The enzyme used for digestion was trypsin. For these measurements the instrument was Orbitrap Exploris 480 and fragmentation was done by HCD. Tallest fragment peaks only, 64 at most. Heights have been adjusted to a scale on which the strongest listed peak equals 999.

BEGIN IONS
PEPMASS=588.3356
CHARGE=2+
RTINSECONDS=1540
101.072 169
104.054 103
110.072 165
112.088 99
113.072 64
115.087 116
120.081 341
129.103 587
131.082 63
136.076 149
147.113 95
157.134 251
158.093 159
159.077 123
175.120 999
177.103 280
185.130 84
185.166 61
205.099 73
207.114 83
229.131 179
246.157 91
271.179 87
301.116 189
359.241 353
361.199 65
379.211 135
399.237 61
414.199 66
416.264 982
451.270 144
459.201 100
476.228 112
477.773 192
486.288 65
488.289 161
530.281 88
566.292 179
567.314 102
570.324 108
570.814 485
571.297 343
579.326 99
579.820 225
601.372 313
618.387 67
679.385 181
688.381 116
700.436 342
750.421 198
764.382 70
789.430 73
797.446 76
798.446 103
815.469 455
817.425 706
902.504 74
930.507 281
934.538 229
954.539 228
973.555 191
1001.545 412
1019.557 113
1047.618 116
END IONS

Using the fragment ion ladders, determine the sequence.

The precursor ion at m/z 588.3356 carries charge 2+, so its neutral mass is 1174.657 Da.

The y series is read from the C-terminus and starts from water plus a proton (19.018):
y1 175.120: +156.102 = R
y2 246.157: +71.037 = A
y3 359.241: +113.084 = L/I
y4 488.289: +129.048 = E
y5 601.372: +113.083 = L/I
y6 700.436: +99.064 = V
y7 815.469: +115.033 = D
Between the last y ion and the whole peptide (MH+): 360.19 = an unread stretch

b ladder, read from the N-terminal end, beginning with a proton (1.007):
b2 205.099: +204.092 = tentatively F + G, order unknown
b3 361.199: +156.100 = R
b4 476.228: +115.029 = D
b6 688.381: +212.153 = tentatively L/I + V, order unknown
b7 817.425: +129.044 = E
b8 930.507: +113.082 = L/I
b9 1001.545: +71.038 = A
Gap between the last b ion and the whole peptide (MH+, less water): 156.11 = R

What the steps support is [gap 204.092]RDVLELAR; they leave the rest open. Each L may be isoleucine.

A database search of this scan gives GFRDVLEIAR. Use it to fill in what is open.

The gap of 204.092 is GF, calculated 204.090.
Calculated mass 1174.646 Da; observed 1174.657 Da.

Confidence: 99%
Marked peaks:
175.12 → y1 +R
246.16 → y2 +A
359.24 → y3 +I
488.29 → y4 +E
601.37 → y5 +L
700.44 → y6 +V
815.47 → y7 +D
486.29 → y8++ +R
205.10 → b2 +GF
361.20 → b3 +R
476.23 → b4 +D
688.38 → b6 +VL
817.43 → b7 +E
930.51 → b8 +I
1001.55 → b9 +A
158.09 → y1-NH3
229.13 → y2-NH3
797.45 → y7-H2O
798.45 → y7-NH3
399.24 → y7-H2O++
954.54 → y8-NH3
477.77 → y8-NH3++
459.20 → b4-NH3
177.10 → a2
789.43 → a7
973.56 → a9
579.33 → precursor-H2O++
579.82 → precursor-NH3++
157.13 → internal IA-CO
185.13 → internal IA
112.09 → immonium R-NH3
120.08 → immonium F